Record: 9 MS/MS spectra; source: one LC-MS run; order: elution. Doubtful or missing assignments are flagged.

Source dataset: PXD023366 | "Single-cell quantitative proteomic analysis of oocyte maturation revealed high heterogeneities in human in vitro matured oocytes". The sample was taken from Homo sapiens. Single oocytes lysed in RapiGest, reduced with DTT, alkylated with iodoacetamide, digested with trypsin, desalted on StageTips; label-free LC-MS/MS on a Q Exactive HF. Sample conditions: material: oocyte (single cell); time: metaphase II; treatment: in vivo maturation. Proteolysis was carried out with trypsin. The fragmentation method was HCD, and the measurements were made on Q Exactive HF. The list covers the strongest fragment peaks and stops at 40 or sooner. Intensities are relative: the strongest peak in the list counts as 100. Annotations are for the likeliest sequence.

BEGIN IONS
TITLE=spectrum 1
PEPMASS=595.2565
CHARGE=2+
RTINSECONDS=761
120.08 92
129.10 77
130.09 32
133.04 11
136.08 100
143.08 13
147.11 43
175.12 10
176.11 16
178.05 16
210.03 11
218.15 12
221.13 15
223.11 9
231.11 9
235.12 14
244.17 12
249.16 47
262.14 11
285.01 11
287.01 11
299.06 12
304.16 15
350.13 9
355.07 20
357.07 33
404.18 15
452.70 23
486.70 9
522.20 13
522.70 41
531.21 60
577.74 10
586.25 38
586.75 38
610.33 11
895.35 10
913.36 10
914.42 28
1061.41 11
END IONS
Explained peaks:
| m/z | ion |
|---|---|
| 147.11 | y1 +K |
| 913.36 | y7 |
| 129.10 | y1-H2O |
| 130.09 | y1-NH3 |
| 895.35 | y7-H2O |
| 249.16 | a2 |
| 586.25 | p-H2O++ |
| 586.75 | p-NH3++ |
| 136.08 | immonium Y |
Best hit: YIDQEELNK with a calcium ion in place of two protons (+37.947 Da); the site is not settled
P(correct): 0.40

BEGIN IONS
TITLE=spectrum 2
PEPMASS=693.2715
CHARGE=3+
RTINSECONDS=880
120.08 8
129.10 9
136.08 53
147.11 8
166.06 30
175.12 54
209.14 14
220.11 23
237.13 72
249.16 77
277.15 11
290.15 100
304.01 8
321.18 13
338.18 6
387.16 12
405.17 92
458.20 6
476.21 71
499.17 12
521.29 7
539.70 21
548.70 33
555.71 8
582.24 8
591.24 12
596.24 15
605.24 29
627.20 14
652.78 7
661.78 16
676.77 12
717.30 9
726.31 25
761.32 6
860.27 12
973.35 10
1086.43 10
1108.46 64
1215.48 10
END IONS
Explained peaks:
| m/z | ion |
|---|---|
| 175.12 | y1 +R |
| 290.15 | y2 +D |
| 405.17 | y3 +D |
| 476.21 | y4 +A |
| 627.20 | y5 +C[Trioxidation] |
| 237.13 | b2 +VH |
| 338.18 | b3 +T |
| 548.70 | b9++ |
| 605.24 | b10++ +L |
| 661.78 | b11++ +L |
| 726.31 | b12++ +E |
| 387.16 | y3-H2O |
| 458.20 | y4-H2O |
| 539.70 | b9-H2O++ |
| 596.24 | b10-H2O++ |
| 652.78 | b11-H2O++ |
| 717.30 | b12-H2O++ |
| 209.14 | a2 |
Best hit: VHTEC[Carbamidomethyl]C[Carbamidomethyl]HGDLLEC[Trioxidation]ADDR
P(correct): 0.90
Elemental formula: C79H124N26O34S3
Backbone bonds with an ion: 10 of 16
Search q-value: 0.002
Species: Homo sapiens

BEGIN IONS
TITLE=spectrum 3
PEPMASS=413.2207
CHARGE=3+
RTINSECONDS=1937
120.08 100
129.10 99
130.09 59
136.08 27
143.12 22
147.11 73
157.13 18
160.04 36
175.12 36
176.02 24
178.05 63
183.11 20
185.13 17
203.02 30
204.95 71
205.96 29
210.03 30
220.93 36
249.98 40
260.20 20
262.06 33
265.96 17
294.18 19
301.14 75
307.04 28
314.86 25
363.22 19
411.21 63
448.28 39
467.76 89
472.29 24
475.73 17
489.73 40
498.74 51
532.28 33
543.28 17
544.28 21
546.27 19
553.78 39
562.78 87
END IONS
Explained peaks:
| m/z | ion |
|---|---|
| 175.12 | y1 +R |
| 294.18 | y5++ |
| 498.74 | y8++ +EE[Cation:Ca]L |
| 562.78 | y9++ +K |
| 475.73 | b8++ |
| 532.28 | b9++ +I |
| 489.73 | y8-H2O++ |
| 553.78 | y9-H2O++ |
Best hit: LKEELIDAIR with a calcium ion in place of two protons (+37.947 Da); the site is not settled
P(correct): 0.60

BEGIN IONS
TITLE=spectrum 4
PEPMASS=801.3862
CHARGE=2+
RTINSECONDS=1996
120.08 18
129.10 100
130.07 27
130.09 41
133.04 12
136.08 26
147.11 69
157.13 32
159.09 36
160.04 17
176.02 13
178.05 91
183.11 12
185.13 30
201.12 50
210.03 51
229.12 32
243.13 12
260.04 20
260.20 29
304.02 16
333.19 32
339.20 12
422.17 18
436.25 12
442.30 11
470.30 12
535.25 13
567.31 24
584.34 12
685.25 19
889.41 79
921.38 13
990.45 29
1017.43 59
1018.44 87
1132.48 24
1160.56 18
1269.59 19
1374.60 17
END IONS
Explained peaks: no assignments
Best hit: unknown

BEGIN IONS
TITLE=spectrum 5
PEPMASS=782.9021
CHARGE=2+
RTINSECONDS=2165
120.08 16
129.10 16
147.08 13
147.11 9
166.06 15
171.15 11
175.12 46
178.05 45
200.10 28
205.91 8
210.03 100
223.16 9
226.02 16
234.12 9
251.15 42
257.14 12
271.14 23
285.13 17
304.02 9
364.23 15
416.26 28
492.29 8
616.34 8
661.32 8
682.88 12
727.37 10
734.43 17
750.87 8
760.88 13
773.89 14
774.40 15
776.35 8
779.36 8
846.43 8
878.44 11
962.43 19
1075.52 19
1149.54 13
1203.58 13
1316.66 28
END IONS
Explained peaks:
| m/z | ion |
|---|---|
| 175.12 | y1 +R |
| 416.26 | y3 +LQ |
| 616.34 | y5 +AE |
| 846.43 | y7 +TE |
| 200.10 | b2 +AQ |
| 271.14 | b3 +A |
| 1149.54 | b11 |
| 773.89 | p-H2O++ |
| 774.40 | p-H2O++ isotope |
Best hit: AQALAIETEAELQR plus a sodium ion in place of a proton (+21.982 Da), site not determined
P(correct): 0.40

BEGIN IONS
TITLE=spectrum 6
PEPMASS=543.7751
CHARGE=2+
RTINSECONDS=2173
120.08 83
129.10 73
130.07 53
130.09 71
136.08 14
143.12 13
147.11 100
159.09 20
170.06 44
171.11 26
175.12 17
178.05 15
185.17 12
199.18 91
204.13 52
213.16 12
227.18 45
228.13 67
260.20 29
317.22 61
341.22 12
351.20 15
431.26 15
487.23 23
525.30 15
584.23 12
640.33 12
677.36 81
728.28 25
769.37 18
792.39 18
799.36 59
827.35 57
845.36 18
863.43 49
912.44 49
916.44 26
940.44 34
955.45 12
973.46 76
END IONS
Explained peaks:
| m/z | ion |
|---|---|
| 147.11 | y1 +K |
| 260.20 | y2 +L |
| 640.33 | y6 |
| 769.37 | y7 +E |
| 916.44 | y8 +F |
| 973.46 | y9 +G |
| 487.23 | y9++ |
| 171.11 | b2 +LG |
| 584.23 | b5 +FED[Cation:Na] |
| 728.28 | b7 +GS |
| 827.35 | b8 +V |
| 940.44 | b9 +L |
| 129.10 | y1-H2O |
| 130.09 | y1-NH3 |
| 955.45 | y9-H2O |
| 143.12 | a2 |
| 799.36 | a8 |
| 912.44 | a9 |
| 185.17 | VL-CO internal |
| 213.16 | VL internal |
| 120.08 | immonium F |
Best hit: LGFEDGSVLK plus a sodium ion in place of a proton (+21.982 Da), site not determined
P(correct): 0.90
Species: Homo sapiens

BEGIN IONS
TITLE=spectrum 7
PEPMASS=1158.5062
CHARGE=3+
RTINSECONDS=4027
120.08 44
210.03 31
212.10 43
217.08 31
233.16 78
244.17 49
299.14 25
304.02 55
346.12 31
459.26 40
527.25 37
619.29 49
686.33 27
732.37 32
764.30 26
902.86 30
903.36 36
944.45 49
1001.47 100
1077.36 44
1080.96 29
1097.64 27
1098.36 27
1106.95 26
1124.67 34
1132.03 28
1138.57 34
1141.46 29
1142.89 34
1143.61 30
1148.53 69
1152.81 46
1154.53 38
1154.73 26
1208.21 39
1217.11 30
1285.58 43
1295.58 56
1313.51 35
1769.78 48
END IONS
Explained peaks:
| m/z | ion |
|---|---|
| 459.26 | y5 |
| 619.29 | y6 +C[Carbamidomethyl] |
| 732.37 | y7 +I |
| 944.45 | y9 +PD |
| 1001.47 | y10 +G |
| 1148.53 | y11 +F |
| 1295.58 | y12 +M[Oxidation] |
| 1080.96 | b19-H2O++ |
| 233.16 | a2 |
| 212.10 | GPG internal |
| 120.08 | immonium F |
Best hit: LFPN[Deamidated]SLDQTDMHGDSEYNIM[Oxidation]FGPDIC[Carbamidomethyl]GPGTK
P(correct): 0.25
Also possible: LFPNSLDQTDMHGDSEYN[Deamidated]IM[Oxidation]FGPDIC[Carbamidomethyl]GPGTK (0.15); LFPNSLDQTDMHGDSEYNIM[Oxidation]FGPDIC[Carbamidomethyl]GPGTK at M+1 (0.05)

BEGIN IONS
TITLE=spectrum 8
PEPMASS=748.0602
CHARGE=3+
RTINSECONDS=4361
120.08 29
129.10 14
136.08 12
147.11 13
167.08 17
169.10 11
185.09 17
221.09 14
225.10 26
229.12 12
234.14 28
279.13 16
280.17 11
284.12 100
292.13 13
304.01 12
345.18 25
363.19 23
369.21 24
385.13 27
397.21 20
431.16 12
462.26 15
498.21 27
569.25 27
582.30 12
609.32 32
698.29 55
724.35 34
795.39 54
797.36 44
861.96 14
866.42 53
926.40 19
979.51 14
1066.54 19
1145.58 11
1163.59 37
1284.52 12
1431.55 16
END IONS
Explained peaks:
| m/z | ion |
|---|---|
| 795.39 | y6 |
| 866.42 | y7 +A |
| 1066.54 | y9 +IS |
| 120.08 | immonium F |
| 136.08 | immonium Y |
Best hit: FDQLLAEEKTISAKYAEER at M+1
P(correct): 0.40
Also possible: SIPNGLHDPSSTYIRQLESK (0.20)

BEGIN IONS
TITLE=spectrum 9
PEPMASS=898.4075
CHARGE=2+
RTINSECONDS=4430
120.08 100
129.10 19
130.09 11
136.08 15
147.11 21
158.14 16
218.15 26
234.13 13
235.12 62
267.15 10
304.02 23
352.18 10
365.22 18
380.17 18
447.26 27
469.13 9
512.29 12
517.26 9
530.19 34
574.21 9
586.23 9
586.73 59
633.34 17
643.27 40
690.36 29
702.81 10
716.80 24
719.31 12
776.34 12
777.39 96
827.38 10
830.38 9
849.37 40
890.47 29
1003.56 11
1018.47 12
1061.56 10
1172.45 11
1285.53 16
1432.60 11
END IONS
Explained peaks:
| m/z | ion |
|---|---|
| 147.11 | y1 +K |
| 218.15 | y2 +A |
| 365.22 | y3 +F |
| 512.29 | y4 +F |
| 235.12 | b2 +HP |
| 586.23 | b9++ |
| 129.10 | y1-H2O |
| 130.09 | y1-NH3 |
| 380.17 | b3-H2O |
| 120.08 | immonium F |
| 136.08 | immonium Y |
Best hit: HPYFYAPELLFFAK, carrying an iron(III) ion in place of three protons (+52.911 Da) at an undetermined site
P(correct): 0.40